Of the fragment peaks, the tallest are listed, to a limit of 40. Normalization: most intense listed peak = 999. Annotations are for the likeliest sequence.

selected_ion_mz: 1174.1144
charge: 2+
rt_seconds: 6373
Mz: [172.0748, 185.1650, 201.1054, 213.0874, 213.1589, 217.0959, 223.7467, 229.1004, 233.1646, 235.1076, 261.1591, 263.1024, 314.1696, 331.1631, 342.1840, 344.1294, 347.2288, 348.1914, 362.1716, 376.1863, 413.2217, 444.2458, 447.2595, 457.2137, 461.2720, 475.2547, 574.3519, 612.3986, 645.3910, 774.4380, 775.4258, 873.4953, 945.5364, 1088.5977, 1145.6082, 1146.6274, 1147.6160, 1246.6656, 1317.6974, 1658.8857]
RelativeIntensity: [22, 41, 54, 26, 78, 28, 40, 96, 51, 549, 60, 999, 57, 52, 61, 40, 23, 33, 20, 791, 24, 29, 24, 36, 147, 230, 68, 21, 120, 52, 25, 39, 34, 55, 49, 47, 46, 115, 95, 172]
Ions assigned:
ion	m/z
int. IV-CO	185.1650
int. PM-CO	201.1054
int. DP	213.0874
int. IV	213.1589
int. PM	229.1004
int. FI-CO	233.1646
a2	235.1076
int. FI	261.1591
b2	263.1024
int. VVD	314.1696
int. PML	342.1840
int. DPM	344.1294
y3	347.2288
a3	348.1914
b3	376.1863
int. PMLA	413.2217
y4-NH3	444.2458
a4	447.2595
int. DPML	457.2137
y4	461.2720
b4	475.2547
y5	574.3519
y6	645.3910
y7	774.4380
y8	873.4953
y11	1088.5977
y12	1145.6082
y13	1246.6656
y14	1317.6974
y17	1658.8857
Proposed sequence: DFIVVDPMLATGGSAVEAINSLK, high, 99%
Mods: none
Monoisotopic mass: 2346.2141 Da
Mass error: +0.1 ppm
Matched intensity: 93%
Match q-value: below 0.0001
Organism: Priestia megaterium
Measured neutral mass: 2346.214 Da

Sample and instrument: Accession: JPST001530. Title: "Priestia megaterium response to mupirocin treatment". The analysed material came from Priestia megaterium NBRC 15308 = ATCC 14581. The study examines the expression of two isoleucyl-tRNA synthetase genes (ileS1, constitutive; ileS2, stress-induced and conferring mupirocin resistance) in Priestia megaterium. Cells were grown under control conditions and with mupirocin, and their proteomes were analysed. Sample details: strain: NBRC 15308 (ATCC 14581). The peptides result from digestion with trypsin. Analysis was carried out on Q Exactive.